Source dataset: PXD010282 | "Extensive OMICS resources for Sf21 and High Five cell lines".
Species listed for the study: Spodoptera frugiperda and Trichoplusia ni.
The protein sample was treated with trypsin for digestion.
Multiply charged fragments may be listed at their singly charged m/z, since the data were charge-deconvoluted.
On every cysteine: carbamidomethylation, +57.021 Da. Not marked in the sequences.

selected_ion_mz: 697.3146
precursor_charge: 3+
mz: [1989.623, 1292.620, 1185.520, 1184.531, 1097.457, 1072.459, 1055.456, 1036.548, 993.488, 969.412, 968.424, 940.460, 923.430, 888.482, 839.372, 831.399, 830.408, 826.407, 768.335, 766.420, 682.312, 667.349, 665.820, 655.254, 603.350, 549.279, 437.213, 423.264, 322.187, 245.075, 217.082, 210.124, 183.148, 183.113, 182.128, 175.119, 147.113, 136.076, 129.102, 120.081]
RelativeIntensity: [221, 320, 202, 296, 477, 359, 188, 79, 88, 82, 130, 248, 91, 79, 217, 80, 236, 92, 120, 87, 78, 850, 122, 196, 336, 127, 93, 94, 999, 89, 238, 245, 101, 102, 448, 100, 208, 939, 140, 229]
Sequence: DECLHLAEEYYPM(+15.99)IYK
Probability correct: 99%
Other possibilities: none in contention
Formula: C94H136N20O30S2
Calculated mass: 2088.9173 Da
Precursor error: +2.2 ppm
Stretches of unproven order: D1-E2, C3-H5, P12-M13, I14-Y15
Interpreted peaks:
  129.10 y1-H2O
  136.08 Y immonium
  147.11 y1
  217.08 a2
  245.08 b2
  322.19 internal HLA
  423.26 y3
  603.35 y5-CH4SO
  655.25 b5
  667.35 y5
  768.34 b6
  830.41 y6
  839.37 b7
  923.43 y14++
  968.42 b8
  993.49 y7
  1097.46 b9